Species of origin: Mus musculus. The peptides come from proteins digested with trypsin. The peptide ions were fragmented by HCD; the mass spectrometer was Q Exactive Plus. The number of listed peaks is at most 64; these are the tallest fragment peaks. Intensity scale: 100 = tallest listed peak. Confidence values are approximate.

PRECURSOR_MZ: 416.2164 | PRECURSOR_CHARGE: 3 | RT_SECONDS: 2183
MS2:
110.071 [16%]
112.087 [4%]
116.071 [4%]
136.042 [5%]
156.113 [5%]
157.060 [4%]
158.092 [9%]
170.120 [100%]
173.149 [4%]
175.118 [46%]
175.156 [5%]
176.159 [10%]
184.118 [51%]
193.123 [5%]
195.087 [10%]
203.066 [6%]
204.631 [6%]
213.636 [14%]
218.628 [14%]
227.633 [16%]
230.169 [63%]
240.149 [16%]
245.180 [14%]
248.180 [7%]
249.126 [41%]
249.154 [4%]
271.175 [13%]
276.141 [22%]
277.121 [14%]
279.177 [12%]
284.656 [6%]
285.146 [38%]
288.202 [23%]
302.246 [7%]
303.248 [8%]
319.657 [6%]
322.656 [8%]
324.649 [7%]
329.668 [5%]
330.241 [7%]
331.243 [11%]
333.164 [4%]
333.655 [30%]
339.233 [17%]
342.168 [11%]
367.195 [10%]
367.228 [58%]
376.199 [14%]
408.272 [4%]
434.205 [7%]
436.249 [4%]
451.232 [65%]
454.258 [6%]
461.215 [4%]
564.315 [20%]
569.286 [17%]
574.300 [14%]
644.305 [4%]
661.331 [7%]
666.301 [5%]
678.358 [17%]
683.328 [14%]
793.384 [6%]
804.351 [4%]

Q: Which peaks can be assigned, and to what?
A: imm(H) 110.071; imm(R-NH3) 112.087; y1-NH3 158.092; y1 175.118; b1 2+ 184.118; int SD 203.066; b2-H2O 2+ 218.628; b2 2+ 227.633; cleaved tag 230.169; int IM(+31.99)-CO 249.126; y2-NH3 271.175; b3-H2O 2+ 276.141; int IM(+31.99) 277.121; b3 2+ 285.146; y2 288.202; b4-H2O 2+ 333.164; b4-NH3 2+ 333.655; a1 339.233; b4 2+ 342.168; b1 367.228; y3-NH3 434.205; b2-H2O 436.249; y3 451.232; b2 454.258; y4 564.315; b3 569.286; y5-NH3 661.331; b4-NH3 666.301; y5 678.358; b4 683.328; y6 793.384

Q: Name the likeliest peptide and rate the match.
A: (+229.16)-HSDNIM(+31.99)IR
Posterior probability: 0.90

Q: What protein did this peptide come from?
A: Phosphatidylinositol 4,5-bisphosphate 3-kinase catalytic subunit delta isoform (Pik3cd, O35904), residues 894 to 901; number of other genes with the same peptide: 1.

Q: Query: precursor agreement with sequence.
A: With a calculated m/z of 416.2186, the error comes to -5.2 ppm.